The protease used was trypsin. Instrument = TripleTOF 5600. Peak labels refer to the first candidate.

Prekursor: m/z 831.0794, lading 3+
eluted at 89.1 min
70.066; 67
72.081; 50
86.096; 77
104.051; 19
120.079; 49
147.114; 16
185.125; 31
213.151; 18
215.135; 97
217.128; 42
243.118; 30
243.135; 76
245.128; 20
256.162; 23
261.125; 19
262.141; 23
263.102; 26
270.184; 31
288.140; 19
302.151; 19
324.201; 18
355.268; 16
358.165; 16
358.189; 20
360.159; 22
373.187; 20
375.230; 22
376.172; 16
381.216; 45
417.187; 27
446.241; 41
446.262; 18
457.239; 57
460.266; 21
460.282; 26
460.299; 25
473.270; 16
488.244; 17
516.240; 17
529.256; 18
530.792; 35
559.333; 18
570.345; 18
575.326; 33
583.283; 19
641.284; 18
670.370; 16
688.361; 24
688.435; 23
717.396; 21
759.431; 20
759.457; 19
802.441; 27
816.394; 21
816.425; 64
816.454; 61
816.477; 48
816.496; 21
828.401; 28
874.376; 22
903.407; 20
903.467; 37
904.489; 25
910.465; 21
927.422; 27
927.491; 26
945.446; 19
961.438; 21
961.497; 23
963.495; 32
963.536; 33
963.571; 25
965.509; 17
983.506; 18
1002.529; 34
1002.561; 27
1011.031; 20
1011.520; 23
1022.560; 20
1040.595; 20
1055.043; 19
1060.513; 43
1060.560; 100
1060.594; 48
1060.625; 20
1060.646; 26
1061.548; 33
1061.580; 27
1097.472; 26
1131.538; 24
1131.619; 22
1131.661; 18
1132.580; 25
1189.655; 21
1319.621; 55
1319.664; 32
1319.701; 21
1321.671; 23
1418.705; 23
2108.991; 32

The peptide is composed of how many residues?
Residue count: 23.

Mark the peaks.
immonium P = 70.066, immonium V = 72.081, immonium L/I = 86.096, immonium F = 120.079, b(2) = 185.125, b(3) = 256.162, int PFG = 302.151, int PFGA = 373.187, int PPYV = 457.239, y(4) = 460.282, y(9)-H2O++ = 473.270, y(10)++ = 530.792, y(5) = 575.326, y(6)-H2O = 670.370, int PPYVLF = 717.396, y(7) = 759.431, y(8) = 816.454, b(8) = 828.401, b(9)-NH3 = 910.465, b(9) = 927.491, y(9) = 963.536, y(18)-NH3++ = 1002.529, y(18)++ = 1011.031, y(18)++ isotope = 1011.520, b(10)-H2O = 1022.560, b(10) = 1040.595, y(10) = 1060.594, y(11) = 1189.655

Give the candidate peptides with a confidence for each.
ALATNPPYVLFDEPFGALDALTR
How sure: 0.99
Next best: none found

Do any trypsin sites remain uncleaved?
None.

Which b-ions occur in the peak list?
b2, b3, b8, b9 and b10.

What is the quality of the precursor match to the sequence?
-25.3 ppm, based on a calculated m/z of 831.1004.

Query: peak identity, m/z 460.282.
The peak at m/z 460.282 comes from y(4), that is, the last 4 residues (ALTR), charge 1+.